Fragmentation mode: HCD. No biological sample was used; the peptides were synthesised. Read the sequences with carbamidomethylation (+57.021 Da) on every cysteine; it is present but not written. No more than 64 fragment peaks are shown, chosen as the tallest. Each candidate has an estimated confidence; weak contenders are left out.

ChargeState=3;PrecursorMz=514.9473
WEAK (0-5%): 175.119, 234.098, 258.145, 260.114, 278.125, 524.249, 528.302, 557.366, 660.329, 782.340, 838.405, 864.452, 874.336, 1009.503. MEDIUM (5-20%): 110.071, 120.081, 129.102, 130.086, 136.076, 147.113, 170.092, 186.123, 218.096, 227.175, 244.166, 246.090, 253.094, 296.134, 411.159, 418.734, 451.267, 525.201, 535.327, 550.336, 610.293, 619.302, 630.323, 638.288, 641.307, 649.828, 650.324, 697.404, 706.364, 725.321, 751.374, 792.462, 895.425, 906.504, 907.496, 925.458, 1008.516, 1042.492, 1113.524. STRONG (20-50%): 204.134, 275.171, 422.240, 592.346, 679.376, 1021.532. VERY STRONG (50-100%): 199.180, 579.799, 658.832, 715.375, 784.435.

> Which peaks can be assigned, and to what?
| m/z | ion |
|---|---|
| 110.071 | immonium H |
| 120.081 | immonium F |
| 129.102 | y1-H2O |
| 130.086 | y1-NH3 |
| 147.113 | y1 |
| 186.123 | y2-H2O |
| 199.180 | a2 |
| 204.134 | y2 |
| 227.175 | b2 |
| 253.094 | HD internal |
| 258.145 | y3-NH3 |
| 275.171 | y3 |
| 278.125 | GTH-H2O internal |
| 296.134 | GTH internal |
| 411.159 | GTHD internal |
| 422.240 | y4 |
| 535.327 | y5 |
| 579.799 | y11 2+ |
| 592.346 | y6 |
| 630.323 | y12 2+ |
| 649.828 | y13-H2O 2+ |
| 650.324 | y13-NH3 2+ |
| 658.832 | y13 2+ |
| 679.376 | y7 |
| 706.364 | y14-H2O 2+ |
| 715.375 | y14 2+ |
| 751.374 | b7 |
| 792.462 | y8 |
| 864.452 | b8 |
| 906.504 | y9 |
| 1008.516 | b10 |
| 1021.532 | y10 |

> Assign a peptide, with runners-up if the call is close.
  ILGTHDNLSGLFAGK	0.99

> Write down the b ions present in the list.
b2, b7, b8 and b10.

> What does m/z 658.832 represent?
The annotation at m/z 658.832 is y13 2+, which stands for the last 13 residues (GTHDNLSGLFAGK), charge 2+.

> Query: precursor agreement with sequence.
The mass error is -0.1 ppm, as the calculated m/z is 514.9473.

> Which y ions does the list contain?
y1, y2, y3, y4, y5, y6, y7, y8, y9, y10, y11, y12, y13 and y14.